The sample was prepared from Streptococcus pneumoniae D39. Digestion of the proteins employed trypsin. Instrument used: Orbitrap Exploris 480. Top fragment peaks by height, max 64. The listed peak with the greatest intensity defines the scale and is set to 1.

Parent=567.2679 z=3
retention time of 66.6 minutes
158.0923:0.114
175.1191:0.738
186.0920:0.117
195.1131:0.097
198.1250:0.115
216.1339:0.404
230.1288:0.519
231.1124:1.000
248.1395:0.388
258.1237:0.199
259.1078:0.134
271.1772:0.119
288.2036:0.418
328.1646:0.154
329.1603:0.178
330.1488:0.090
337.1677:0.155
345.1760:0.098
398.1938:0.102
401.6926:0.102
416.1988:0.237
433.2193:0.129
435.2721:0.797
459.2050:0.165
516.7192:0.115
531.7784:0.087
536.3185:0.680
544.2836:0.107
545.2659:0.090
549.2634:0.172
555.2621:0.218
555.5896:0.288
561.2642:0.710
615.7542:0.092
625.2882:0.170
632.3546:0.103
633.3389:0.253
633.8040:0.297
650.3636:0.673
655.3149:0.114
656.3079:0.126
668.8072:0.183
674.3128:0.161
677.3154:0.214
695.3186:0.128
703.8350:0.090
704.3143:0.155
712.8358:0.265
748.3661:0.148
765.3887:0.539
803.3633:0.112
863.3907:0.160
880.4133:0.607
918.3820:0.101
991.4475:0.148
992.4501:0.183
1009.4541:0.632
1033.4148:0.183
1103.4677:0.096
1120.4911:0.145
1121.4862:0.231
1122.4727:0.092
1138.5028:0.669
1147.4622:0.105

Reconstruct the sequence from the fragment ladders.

Taking the precursor at m/z 567.2679 with its charge of 3+, we get a neutral mass of 1698.782 Da.

y ions read from the C-terminal end; the starting point is water plus a proton (19.018):
y1 175.1191: +156.1013 = R
y2 288.2036: +113.0845 = L/I
y3 435.2721: +147.0685 = F
y4 536.3185: +101.0464 = T
y5 650.3636: +114.0451 = N
y6 765.3887: +115.0251 = D
y7 880.4133: +115.0246 = D
y8 1009.4541: +129.0408 = E
y9 1138.5028: +129.0487 = E
Interval from the last y ion to the full peptide (MH+): 561.29 = residues left unassigned

So far the sequence reads <561.29>EEDDNTFLR, with masses in place of the unread parts. Read L as L or I.

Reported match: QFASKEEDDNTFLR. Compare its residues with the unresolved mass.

The gap of 561.29 is QFASK, calculated 561.291.
The whole peptide comes to 1698.785 Da, against 1698.782 measured.

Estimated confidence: firm
Assigned peaks: 175.1191 is y(1)+; 288.2036 is y(2)+; 435.2721 is y(3)+; 536.3185 is y(4)+; 650.3636 is y(5)+; 765.3887 is y(6)+; 880.4133 is y(7)+; 1009.4541 is y(8)+; 1138.5028 is y(9)+; 633.8040 is y(10)++; 677.3154 is y(11)++; 712.8358 is y(12)++; 158.0923 is y(1)-NH3+; 271.1772 is y(2)-NH3+; 632.3546 is y(5)-H2O+; 633.3389 is y(5)-NH3+; 748.3661 is y(6)-NH3+; 863.3907 is y(7)-NH3+; 991.4475 is y(8)-H2O+; 1120.4911 is y(9)-H2O+; 1121.4862 is y(9)-NH3+; 625.2882 is y(10)-NH3++; 668.8072 is y(11)-NH3++; 703.8350 is y(12)-H2O++; 258.1237 is b(2)-H2O+; 259.1078 is b(2)-NH3+; 329.1603 is b(3)-H2O+; 330.1488 is b(3)-NH3+; 544.2836 is b(5)-H2O+; 545.2659 is b(5)-NH3+; 674.3128 is b(6)-NH3+; 337.1677 is b(6)-H2O++; 803.3633 is b(7)-NH3+; 401.6926 is b(7)-H2O++; 918.3820 is b(8)-NH3+; 459.2050 is b(8)-H2O++; 1033.4148 is b(9)-NH3+; 516.7192 is b(9)-H2O++; 1147.4622 is b(10)-NH3+; 248.1395 is a(2)+; 561.2642 is precursor-H2O+++; 198.1250 is int SK-H2O; 216.1339 is int SK; 345.1760 is int SKE; 992.4501 is y(8)-H2O+ M+1